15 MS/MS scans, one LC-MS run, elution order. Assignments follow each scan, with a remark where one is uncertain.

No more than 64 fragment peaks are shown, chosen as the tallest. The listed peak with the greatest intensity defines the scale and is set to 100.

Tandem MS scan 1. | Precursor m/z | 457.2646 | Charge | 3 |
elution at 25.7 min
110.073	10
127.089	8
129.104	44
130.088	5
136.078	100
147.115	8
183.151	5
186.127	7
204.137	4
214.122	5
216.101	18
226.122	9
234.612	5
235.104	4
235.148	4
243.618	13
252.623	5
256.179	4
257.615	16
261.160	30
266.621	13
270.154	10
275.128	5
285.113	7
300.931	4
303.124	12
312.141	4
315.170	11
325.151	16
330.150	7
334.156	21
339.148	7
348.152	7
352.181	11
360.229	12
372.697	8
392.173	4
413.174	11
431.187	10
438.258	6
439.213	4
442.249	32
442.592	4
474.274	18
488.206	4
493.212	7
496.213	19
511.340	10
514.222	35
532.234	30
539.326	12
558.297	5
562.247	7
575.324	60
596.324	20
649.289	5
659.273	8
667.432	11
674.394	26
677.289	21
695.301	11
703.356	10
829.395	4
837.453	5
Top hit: VRPSVKPIC[Carbamidomethyl]E[Carbamidomethyl]K
Match confidence: 40%
Runners-up: none in contention
Assigned peaks: 147.115 is y1, 493.212 is y3, 703.356 is y5, 352.181 is y5(2+), 256.179 is b2, 539.326 is b5, 667.432 is b6, 129.104 is y1-H2O, 130.088 is y1-NH3, 315.170 is y2-H2O, 511.340 is a5

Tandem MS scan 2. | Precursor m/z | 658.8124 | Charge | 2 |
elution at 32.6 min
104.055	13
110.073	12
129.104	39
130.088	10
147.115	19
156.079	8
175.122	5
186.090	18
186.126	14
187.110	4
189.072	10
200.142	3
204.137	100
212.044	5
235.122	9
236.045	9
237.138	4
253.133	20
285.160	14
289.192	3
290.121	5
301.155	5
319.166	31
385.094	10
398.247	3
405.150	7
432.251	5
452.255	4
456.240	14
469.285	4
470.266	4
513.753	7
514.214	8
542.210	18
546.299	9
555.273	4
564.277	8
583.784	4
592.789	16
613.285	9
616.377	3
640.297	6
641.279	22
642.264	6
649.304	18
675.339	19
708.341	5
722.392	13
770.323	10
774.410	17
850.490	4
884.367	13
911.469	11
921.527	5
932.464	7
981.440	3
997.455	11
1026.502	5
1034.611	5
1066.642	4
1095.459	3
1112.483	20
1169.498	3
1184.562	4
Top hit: unidentified

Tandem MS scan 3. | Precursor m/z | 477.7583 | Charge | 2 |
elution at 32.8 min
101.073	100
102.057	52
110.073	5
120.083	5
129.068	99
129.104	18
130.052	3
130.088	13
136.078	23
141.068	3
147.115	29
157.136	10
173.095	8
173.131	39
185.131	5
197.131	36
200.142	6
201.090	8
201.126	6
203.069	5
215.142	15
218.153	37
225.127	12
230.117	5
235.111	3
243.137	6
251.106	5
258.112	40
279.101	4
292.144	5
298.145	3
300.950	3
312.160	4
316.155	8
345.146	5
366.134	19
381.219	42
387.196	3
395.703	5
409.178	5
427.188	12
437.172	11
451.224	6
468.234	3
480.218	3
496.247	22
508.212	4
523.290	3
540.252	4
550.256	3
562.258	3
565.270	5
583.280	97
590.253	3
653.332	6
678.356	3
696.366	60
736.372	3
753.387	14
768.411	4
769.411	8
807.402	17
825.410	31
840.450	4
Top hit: no reliable match

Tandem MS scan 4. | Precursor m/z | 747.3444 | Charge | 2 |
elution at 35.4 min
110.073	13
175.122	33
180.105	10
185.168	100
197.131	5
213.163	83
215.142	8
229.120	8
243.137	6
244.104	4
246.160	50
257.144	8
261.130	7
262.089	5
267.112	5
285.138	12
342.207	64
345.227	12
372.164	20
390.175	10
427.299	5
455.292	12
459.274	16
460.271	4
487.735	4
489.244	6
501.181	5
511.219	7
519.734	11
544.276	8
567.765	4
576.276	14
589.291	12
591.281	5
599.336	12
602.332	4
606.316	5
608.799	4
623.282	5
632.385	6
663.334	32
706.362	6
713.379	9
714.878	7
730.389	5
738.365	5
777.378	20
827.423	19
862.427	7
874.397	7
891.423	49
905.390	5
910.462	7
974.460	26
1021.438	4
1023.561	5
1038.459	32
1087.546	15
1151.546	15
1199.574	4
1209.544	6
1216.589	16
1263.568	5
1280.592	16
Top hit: unknown

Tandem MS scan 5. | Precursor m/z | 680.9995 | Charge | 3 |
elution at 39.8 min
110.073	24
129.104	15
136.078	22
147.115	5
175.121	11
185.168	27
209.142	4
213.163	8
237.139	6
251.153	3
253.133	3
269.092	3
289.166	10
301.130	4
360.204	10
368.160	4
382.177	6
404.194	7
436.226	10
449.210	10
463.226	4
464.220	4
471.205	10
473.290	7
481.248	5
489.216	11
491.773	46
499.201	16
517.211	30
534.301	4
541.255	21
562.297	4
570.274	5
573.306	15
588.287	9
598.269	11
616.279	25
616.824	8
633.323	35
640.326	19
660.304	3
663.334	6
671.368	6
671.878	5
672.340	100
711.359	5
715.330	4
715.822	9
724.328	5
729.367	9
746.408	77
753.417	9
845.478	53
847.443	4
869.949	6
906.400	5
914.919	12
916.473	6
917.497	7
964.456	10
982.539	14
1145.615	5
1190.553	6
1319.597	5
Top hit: IVNGN[Ammonia-loss]IQENC[Carbamidomethyl]YIVHNDR
Match confidence: 35%
Runners-up: IVN[Ammonia-loss]GNIQENC[Carbamidomethyl]YIVHNDR, probability 35%
These differ only in where the modification sits.
Assigned peaks for the leading candidate: 175.121 is y1, 404.194 is y3, 541.255 is y4, 640.326 is y5, 753.417 is y6, 916.473 is y7, 1190.553 is y9, 1319.597 is y10, 660.304 is y10(2+), 724.328 is y11(2+), 914.919 is y15(2+), 964.456 is y16(2+), 213.163 is b2, 481.248 is b5, 715.330 is y11-H2O(2+), 715.822 is y11-NH3(2+), 906.400 is y15-NH3(2+), 464.220 is b5-NH3, 185.168 is a2, 269.092 is int(NGN[Ammonia-loss]), 368.160 is int(VNGN[Ammonia-loss]), 382.177 is int(NGN[Ammonia-loss]I), 110.073 is immonium H, 136.078 is immonium Y

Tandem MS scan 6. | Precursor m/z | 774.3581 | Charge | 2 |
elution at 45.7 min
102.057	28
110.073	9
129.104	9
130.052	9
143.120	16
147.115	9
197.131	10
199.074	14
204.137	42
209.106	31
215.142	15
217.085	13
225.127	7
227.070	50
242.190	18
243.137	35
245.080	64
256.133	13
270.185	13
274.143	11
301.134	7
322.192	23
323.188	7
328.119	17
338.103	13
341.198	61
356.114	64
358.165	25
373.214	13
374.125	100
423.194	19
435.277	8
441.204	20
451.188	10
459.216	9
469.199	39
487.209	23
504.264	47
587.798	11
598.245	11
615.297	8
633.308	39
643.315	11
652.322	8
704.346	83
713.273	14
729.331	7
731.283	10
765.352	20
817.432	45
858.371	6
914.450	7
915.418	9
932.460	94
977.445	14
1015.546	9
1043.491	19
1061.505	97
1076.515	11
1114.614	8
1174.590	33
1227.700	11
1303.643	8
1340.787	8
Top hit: EDELEDLAEYHGK
Match confidence: 99%
Runners-up: none in contention
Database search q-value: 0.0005
Source protein: Enolase (eno, A0A1D2K5L8)
Position in protein: 411-423
Order taken from the database: E1-D2
Assigned peaks: 147.115 is y1, 204.137 is y2, 341.198 is y3, 504.264 is y4, 633.308 is y5, 704.346 is y6, 817.432 is y7, 932.460 is y8, 1061.505 is y9, 1174.590 is y10, 587.798 is y10(2+), 1303.643 is y11, 652.322 is y11(2+), 245.080 is b2, 374.125 is b3, 487.209 is b4, 731.283 is b6, 129.104 is y1-H2O, 323.188 is y3-H2O, 615.297 is y5-H2O, 914.450 is y8-H2O, 1043.491 is y9-H2O, 643.315 is y11-H2O(2+), 227.070 is b2-H2O, 356.114 is b3-H2O, 469.199 is b4-H2O, 598.245 is b5-H2O, 713.273 is b6-H2O, 102.057 is a1, 217.085 is a2, 459.216 is a4, 765.352 is precursor-H2O(2+), 215.142 is int(EL-CO), 225.127 is int(EL-H2O), 243.137 is int(EL), 301.134 is int(YH), 358.165 is int(DEL), 110.073 is immonium H

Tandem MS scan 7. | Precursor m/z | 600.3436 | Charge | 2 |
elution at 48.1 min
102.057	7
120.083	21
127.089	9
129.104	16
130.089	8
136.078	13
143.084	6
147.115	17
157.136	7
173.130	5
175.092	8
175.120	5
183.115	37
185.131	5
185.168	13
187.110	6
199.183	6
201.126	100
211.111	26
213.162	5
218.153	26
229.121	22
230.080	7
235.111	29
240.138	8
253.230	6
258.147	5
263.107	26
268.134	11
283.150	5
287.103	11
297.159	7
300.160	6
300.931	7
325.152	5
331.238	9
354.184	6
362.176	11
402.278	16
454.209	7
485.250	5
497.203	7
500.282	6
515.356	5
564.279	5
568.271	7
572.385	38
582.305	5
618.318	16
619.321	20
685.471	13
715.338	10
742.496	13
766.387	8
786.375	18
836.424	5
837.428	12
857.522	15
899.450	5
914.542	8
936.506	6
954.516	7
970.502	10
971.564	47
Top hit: EVGGN[Deamidated]GLGLAIAK
Match confidence: 99%
Runners-up: none in contention
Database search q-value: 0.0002
Source protein: Signal transduction histidine-protein kinase ArlS (BTBSAS_20221, A0A1D2KQU3)
Position in protein: 432-444
Order taken from the database: E1-V2, G8-L9
Assigned peaks: 147.115 is y1, 218.153 is y2, 331.238 is y3, 402.278 is y4, 572.385 is y6, 685.471 is y7, 742.496 is y8, 857.522 is y9, 914.542 is y10, 971.564 is y11, 229.121 is b2, 129.104 is y1-H2O, 130.089 is y1-NH3, 211.111 is b2-H2O, 268.134 is b3-H2O, 325.152 is b4-H2O, 497.203 is b6-H2O, 102.057 is a1, 201.126 is a2, 258.147 is a3, 157.136 is int(LA-CO), 185.131 is int(LA), 230.080 is int(GGN[Deamidated]), 287.103 is int(GGN[Deamidated]G)

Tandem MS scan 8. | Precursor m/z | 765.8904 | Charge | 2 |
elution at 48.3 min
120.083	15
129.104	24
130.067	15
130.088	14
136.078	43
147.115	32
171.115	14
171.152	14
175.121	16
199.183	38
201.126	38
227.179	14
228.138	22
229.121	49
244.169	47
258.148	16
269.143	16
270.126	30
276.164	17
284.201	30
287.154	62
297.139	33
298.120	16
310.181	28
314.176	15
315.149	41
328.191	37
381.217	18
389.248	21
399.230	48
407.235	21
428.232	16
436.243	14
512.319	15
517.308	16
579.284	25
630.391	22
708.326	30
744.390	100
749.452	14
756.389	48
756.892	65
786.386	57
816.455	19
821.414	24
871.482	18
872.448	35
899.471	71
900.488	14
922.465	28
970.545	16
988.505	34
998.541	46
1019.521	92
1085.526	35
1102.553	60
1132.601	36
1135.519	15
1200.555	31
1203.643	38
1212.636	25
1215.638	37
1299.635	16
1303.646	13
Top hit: QWINGDADLQLEK at M+1
Match confidence: 90%
Runners-up: none in contention
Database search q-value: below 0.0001
Source protein: HD domain-containing protein (BTBSAS_60087, A0A1D2L385)
Position in protein: 98-110
Order taken from the database: Q1-W2, G5-D6, A7-D8, L11-E12
Assigned peaks: 147.115 is y1, 389.248 is y3, 517.308 is y4, 630.391 is y5, 816.455 is y7, 988.505 is y9, 1102.553 is y10, 1215.638 is y11, 315.149 is b2, 428.232 is b3, 129.104 is y1-H2O, 130.088 is y1-NH3, 258.148 is y2-H2O, 1085.526 is y10-NH3, 297.139 is b2-H2O, 298.120 is b2-NH3, 287.154 is a2, 756.389 is precursor-H2O(2+), 756.892 is precursor-H2O(2+)+i

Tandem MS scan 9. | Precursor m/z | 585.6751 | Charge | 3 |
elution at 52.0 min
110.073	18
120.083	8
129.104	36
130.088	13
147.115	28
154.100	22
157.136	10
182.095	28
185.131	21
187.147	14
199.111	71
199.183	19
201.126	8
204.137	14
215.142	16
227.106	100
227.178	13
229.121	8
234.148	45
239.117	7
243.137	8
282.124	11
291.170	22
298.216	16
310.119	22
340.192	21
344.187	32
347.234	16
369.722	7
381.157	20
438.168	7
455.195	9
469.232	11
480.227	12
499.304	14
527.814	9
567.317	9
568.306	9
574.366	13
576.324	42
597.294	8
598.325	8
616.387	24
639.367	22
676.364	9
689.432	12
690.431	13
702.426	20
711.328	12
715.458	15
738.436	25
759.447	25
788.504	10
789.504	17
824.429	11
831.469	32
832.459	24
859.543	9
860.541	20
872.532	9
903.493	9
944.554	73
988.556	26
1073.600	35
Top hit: RANTPVVLAGVLDATEK at M+1
Match confidence: 80%
Runners-up: none in contention
Assigned peaks: 147.115 is y1, 676.364 is y6, 832.459 is y8, 903.493 is y9, 639.367 is b6, 738.436 is b7, 369.722 is b7(2+), 129.104 is y1-H2O, 130.088 is y1-NH3

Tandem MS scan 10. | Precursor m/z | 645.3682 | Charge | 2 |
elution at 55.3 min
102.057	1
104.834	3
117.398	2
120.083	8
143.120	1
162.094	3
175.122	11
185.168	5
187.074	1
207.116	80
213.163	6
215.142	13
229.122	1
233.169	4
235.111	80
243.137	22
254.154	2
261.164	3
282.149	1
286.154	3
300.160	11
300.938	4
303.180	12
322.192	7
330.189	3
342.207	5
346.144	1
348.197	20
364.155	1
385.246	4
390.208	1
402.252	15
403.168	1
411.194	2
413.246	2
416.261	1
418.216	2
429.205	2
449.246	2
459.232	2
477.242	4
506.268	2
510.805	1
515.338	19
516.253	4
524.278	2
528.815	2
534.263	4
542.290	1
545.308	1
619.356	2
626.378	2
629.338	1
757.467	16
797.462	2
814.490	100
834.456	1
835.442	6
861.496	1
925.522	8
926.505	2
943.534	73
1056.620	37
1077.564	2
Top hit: IVELPITSN[Deamidated]FR
Match confidence: 25%
Runners-up: none in contention
Assigned peaks: 175.122 is y1, 322.192 is y2, 835.442 is y7, 1077.564 is y9, 213.163 is b2, 342.207 is b3, 185.168 is a2, 102.057 is immonium E, 120.083 is immonium F

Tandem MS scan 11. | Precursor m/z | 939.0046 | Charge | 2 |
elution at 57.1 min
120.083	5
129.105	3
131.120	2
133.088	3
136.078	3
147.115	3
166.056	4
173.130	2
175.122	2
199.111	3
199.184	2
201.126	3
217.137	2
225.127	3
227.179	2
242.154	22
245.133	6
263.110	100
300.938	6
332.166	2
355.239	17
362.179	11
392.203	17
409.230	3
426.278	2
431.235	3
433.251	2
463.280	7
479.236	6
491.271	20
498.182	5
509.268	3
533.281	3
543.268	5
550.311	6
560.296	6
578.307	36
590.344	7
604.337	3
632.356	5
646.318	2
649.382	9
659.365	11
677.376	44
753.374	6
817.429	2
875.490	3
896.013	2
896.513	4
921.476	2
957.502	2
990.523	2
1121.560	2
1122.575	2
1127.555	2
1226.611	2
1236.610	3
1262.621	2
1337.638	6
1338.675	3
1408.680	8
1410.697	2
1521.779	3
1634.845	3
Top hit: IQLIATDMDGTLLGSEAK at M+1
Match confidence: 99%
Runners-up: none in contention
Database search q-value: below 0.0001
Order taken from the database: I1-Q2, G10-L12, L13-A17
Assigned peaks: 147.115 is y1, 604.337 is y6, 875.490 is y9, 990.523 is y10, 1121.560 is y11, 1236.610 is y12, 1337.638 is y13, 1408.680 is y14, 1521.779 is y15, 1634.845 is y16, 242.154 is b2, 355.239 is b3, 129.105 is y1-H2O, 201.126 is y2-NH3, 225.127 is b2-NH3

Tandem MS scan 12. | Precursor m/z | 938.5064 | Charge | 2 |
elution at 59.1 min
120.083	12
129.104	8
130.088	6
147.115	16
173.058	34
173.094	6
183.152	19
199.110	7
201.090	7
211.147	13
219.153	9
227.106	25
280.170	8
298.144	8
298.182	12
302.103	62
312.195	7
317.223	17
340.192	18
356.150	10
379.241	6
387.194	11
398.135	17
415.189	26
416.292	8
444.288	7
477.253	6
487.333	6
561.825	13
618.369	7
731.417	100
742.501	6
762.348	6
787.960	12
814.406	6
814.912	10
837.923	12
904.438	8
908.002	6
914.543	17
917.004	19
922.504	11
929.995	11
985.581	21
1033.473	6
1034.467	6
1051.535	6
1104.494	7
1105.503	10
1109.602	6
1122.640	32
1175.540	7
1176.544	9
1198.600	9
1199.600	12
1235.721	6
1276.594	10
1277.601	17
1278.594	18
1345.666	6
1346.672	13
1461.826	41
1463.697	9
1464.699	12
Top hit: [Carbamyl]-EEIPEIHAGDIAAAVGLK
Match confidence: 90%
Runners-up: none in contention
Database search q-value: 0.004
Source protein: Elongation factor G (fusA, A0A1D2JVD7)
Position in protein: 362-379
Order taken from the database: P4-E5, G9-A13, G16-L17
Assigned peaks: 147.115 is y1, 317.223 is y3, 416.292 is y4, 487.333 is y5, 914.543 is y10, 985.581 is y11, 1122.640 is y12, 561.825 is y12(2+), 1235.721 is y13, 618.369 is y13(2+), 1461.826 is y15, 731.417 is y15(2+), 787.960 is y16(2+), 173.058 is b1, 302.103 is b2, 415.189 is b3, 129.104 is y1-H2O, 130.088 is y1-NH3, 387.194 is a3, 929.995 is precursor-NH3(2+), 183.152 is int(IP-CO), 199.110 is int(PE-CO), 211.147 is int(IP), 227.106 is int(PE), 340.192 is int(EIP), 477.253 is int(PEIH)

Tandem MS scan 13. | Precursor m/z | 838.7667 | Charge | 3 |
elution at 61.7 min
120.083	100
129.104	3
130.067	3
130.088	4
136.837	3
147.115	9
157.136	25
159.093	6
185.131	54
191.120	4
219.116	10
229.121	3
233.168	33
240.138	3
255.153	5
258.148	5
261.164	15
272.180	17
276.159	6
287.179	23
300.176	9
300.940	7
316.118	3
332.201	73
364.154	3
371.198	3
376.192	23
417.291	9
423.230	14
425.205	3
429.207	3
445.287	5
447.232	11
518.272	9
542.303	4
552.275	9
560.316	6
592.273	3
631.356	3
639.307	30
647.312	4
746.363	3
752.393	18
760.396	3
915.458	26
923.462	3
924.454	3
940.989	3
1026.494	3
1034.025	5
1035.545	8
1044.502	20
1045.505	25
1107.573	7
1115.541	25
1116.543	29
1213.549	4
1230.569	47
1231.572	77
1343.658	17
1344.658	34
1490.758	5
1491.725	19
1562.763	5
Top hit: WLFWSYRDPNLPETLAVYDK at M+1
Match confidence: 60%
Runners-up: none in contention
Assigned peaks: 147.115 is y1, 425.205 is y3, 1035.545 is y9, 518.272 is y9(2+), 940.989 is y16(2+), 1034.025 is y17(2+), 1107.573 is y18(2+), 300.176 is b2, 447.232 is b3, 129.104 is y1-H2O, 130.088 is y1-NH3, 272.180 is a2, 120.083 is immonium F, 159.093 is immonium W

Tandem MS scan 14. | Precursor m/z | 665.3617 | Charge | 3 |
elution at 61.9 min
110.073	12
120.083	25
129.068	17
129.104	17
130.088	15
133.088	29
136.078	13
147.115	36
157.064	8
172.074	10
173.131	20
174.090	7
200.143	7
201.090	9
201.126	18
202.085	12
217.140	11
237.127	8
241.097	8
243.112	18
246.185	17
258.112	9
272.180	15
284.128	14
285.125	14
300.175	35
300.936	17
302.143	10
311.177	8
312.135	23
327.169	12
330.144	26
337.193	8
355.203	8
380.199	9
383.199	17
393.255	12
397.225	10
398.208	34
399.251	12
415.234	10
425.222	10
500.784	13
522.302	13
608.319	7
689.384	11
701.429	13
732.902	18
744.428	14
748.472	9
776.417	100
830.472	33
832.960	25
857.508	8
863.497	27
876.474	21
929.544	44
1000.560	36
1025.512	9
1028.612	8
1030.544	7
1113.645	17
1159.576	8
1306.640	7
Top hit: AGNSISSTYLHDLIEFVK
Match confidence: 90%
Runners-up: none in contention
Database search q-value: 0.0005
Source protein: Glucose-6-phosphate isomerase (pgi, A0A1D2LA04)
Position in protein: 116-133
Order taken from the database: A1-G2, T8-Y9
Assigned peaks: 147.115 is y1, 246.185 is y2, 393.255 is y3, 522.302 is y4, 748.472 is y6, 863.497 is y7, 1000.560 is y8, 500.784 is y8(2+), 1113.645 is y9, 689.384 is y11(2+), 732.902 is y12(2+), 776.417 is y13(2+), 832.960 is y14(2+), 876.474 is y15(2+), 129.068 is b2, 243.112 is b3, 330.144 is b4, 129.104 is y1-H2O, 130.088 is y1-NH3, 312.135 is b4-H2O, 425.222 is b5-H2O, 172.074 is int(GN), 173.131 is int(SI-CO), 174.090 is int(NS-CO), 201.126 is int(SI), 202.085 is int(NS), 110.073 is immonium H, 120.083 is immonium F, 136.078 is immonium Y

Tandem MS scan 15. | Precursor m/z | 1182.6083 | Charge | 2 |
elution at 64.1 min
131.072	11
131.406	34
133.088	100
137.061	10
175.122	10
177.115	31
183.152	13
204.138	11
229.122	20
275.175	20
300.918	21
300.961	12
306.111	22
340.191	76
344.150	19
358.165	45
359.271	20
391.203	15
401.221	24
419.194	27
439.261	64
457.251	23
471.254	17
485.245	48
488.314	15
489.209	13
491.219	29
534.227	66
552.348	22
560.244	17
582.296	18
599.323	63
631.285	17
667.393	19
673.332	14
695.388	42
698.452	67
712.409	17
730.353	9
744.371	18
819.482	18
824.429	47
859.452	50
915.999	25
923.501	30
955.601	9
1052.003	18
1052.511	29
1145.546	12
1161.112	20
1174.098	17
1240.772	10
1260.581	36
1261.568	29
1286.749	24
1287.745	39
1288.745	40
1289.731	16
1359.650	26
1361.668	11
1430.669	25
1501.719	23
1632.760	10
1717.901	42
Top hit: [Carbamyl]-FDIDIPSDEKNLDGLNFLAGK
Match confidence: 40%
Runners-up: none in contention
Assigned peaks: 204.138 is y2, 275.175 is y3, 819.482 is y8, 1289.731 is y12, 1717.901 is y16, 859.452 is y16(2+), 915.999 is y17(2+), 306.111 is b2, 419.194 is b3, 534.227 is b4, 744.371 is b6, 1430.669 is b12, 391.203 is a3, 1174.098 is precursor-NH3(2+), 344.150 is int(DID), 439.261 is int(IDIP)

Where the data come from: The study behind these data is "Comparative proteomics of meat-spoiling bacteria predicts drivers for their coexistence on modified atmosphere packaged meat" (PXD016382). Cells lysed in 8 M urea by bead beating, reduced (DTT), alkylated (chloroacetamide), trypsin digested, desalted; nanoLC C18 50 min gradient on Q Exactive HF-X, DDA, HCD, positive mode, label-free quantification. Sample details: material: bacterial cells; medium: meat simulation medium; time: exponential growth phase. Proteolysis was carried out with trypsin. For these measurements the instrument was Q Exactive HF-X and fragmentation was done by HCD.